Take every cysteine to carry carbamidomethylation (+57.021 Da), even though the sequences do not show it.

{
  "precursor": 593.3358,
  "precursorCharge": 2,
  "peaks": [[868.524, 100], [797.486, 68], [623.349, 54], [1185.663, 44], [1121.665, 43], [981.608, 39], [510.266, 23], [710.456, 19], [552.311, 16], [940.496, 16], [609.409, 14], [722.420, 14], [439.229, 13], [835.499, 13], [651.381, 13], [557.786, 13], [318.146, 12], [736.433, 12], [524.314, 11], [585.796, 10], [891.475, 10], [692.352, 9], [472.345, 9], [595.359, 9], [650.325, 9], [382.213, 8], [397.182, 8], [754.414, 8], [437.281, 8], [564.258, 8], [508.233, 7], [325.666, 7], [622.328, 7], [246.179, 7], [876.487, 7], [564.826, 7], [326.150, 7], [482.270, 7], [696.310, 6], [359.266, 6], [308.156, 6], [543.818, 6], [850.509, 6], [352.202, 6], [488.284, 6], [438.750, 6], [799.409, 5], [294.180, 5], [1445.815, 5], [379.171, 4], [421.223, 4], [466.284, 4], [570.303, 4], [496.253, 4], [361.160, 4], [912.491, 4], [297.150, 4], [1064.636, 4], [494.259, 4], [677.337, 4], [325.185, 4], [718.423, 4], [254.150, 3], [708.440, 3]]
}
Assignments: 246.179 y2; 254.150 b3-CH4SO; 318.146 b3; 325.185 b4-CH4SO; 359.266 y3; 397.182 ASTH internal; 439.229 STHL internal; 472.345 y4; 564.826 y10++; 609.409 y5; 650.325 b7-CH4SO; 696.310 b7-H2O; 710.456 y6; 797.486 y7; 850.509 y8-H2O; 868.524 y8; 876.487 b9-CH4SO; 912.491 a9; 940.496 b9; 981.608 y9; 1185.663 parent
Peptide: GM[Oxidation]LASTHLIVK
Assignment confidence: 0.99
Modified residues: oxidation on M2 | Chemical formula: C52H92N14O15S | Error: -1.4 ppm | Explained intensity: 50% | Cleavages seen: 9 of 10 | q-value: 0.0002 | Protein: DNA topoisomerase 2-binding protein 1 (Topbp1, Q6ZQF0) | Location: 691-701 | Species: Mus musculus | Observed mass: 1184.657 Da | Order not shown by the fragments: V10-K11

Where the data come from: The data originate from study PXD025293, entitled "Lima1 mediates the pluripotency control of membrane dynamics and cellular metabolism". organism=Mus musculus. Sample conditions: treatment: proximity-dependent biotinylation of Lima1 interactors; extract: anti-biotin antibody enrichment of biotinylated peptides. Proteolytic enzyme: trypsin. Instrument used: timsTOF Pro. Where isotope peaks gave a fragment's charge, it was converted to its singly charged m/z.